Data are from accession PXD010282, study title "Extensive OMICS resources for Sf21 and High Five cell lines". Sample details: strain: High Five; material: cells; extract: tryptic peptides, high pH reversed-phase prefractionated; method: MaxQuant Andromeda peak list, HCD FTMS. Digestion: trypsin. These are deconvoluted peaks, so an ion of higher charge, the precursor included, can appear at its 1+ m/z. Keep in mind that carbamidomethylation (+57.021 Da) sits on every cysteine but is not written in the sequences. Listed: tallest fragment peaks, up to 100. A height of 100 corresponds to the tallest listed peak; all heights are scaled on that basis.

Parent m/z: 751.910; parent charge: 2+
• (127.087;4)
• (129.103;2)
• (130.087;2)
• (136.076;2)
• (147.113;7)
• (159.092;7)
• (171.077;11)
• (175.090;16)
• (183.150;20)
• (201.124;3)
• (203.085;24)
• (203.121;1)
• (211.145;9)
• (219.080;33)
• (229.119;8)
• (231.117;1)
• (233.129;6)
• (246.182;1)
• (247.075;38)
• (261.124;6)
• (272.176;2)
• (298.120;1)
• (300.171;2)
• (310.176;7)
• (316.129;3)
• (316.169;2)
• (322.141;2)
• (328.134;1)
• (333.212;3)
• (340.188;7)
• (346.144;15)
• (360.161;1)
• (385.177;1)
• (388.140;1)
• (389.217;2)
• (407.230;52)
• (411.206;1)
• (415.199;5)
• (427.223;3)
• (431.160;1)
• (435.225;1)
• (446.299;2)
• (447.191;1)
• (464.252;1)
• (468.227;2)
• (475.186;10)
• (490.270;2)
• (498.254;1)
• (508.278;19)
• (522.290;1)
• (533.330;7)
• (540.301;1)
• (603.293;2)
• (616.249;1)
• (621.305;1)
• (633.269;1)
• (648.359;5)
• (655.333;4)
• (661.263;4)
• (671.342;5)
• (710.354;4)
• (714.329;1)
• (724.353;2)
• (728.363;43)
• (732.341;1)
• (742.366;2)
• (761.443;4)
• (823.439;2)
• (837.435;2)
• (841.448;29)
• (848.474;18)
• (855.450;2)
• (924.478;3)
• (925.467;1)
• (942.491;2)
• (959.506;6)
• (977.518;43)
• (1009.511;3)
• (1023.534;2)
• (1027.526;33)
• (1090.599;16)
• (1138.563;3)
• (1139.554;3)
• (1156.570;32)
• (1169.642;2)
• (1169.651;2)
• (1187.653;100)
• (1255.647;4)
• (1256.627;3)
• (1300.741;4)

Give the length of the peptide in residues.
Residue count: 14.

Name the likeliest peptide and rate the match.
  AMIPIESLDSLSVK: 0.99

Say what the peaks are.
y1 +K at 147.113, y2 +V at 246.182, y3 +S at 333.212, y4 +L at 446.299, y5 +S at 533.330, y6 +D at 648.359, y7 +L at 761.443, y8 +S at 848.474, y9 +E at 977.518, y10 +I at 1090.599, y11 +P at 1187.653, y12 +I at 1300.741, b2 +AM at 203.085, b3 +I at 316.169, y1-H2O at 129.103, y1-NH3 at 130.087, y9-H2O at 959.506, y11-H2O at 1169.642, a2 at 175.090, int(PIE) at 340.188, int(PIES) at 427.223, int(PIESL) at 540.301, int(PIESLD) at 655.333